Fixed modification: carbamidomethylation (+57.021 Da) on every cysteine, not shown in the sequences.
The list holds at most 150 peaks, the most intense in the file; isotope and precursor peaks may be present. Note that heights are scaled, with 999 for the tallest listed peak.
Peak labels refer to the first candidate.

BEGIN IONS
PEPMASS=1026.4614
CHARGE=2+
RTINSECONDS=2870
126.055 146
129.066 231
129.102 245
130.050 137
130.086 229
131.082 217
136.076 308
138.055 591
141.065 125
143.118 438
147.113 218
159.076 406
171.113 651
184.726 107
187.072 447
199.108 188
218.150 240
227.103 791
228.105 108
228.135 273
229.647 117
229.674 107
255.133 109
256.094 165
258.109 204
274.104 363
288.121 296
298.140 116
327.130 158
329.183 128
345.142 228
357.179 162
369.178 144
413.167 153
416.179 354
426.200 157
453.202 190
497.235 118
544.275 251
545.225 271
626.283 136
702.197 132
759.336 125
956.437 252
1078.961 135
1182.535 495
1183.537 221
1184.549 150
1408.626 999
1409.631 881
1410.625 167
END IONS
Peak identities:
y1 +K: 147.113
y2 +A: 218.150
y4 +YY: 544.275
y8: 956.437
y10 +PE: 1182.535
y12 +PE: 1408.626
b2 +VA: 171.113
b3 +G: 228.135
b4 +E: 357.179
y1-H2O: 129.102
y1-NH3: 130.086
b5-H2O: 426.200
b6-H2O: 497.235
b7-H2O: 626.283
a2: 143.118
a4: 329.183
int. AG: 129.066
int. SA-CO: 131.082
int. SA-H2O: 141.065
int. SA: 159.076
int. GE: 187.072
int. EP-CO: 199.108
int. EP: 227.103
int. GES-H2O: 256.094
int. AGE: 258.109
int. GES: 274.104
int. ESA: 288.121
int. AEP: 298.140
int. AGES: 345.142
int. PEAD: 413.167
int. EPEP: 453.202
immonium Y: 136.076
int. EP iso1: 228.105
y10 iso1: 1183.537
y10 iso2: 1184.549
y12 iso1: 1409.631
y12 iso2: 1410.625
Likeliest peptide: VAGESAEPEPEPEADYYAK
Certainty: very strong
Modified residues: none; Precursor error: +3.7 ppm; Bond coverage: 9 of 18; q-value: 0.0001; From protein: Transforming growth factor beta-1 proprotein (TGFB1, P01137); Protein positions: 88-106; Taxon: Homo sapiens; Neutral mass: 2050.908 Da

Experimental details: The sample derives from Homo sapiens. The study searches for new candidate p53-regulated genes using cancer cell lines exposed to p53-activating agents. For proteomics, A549 cells were left untreated or treated with actinomycin D plus nutlin-3a, and both cell lysates and conditioned serum-free medium (secretome) were analysed by label-free LC-MS/MS in triplicate. The sample: strain: A549; time: 48 h; medium: DMEM + 10% FBS 24 h, then serum-free DMEM 24 h. Peptides were produced with trypsin as the protease. MS/MS on Q Exactive, fragmentation by HCD.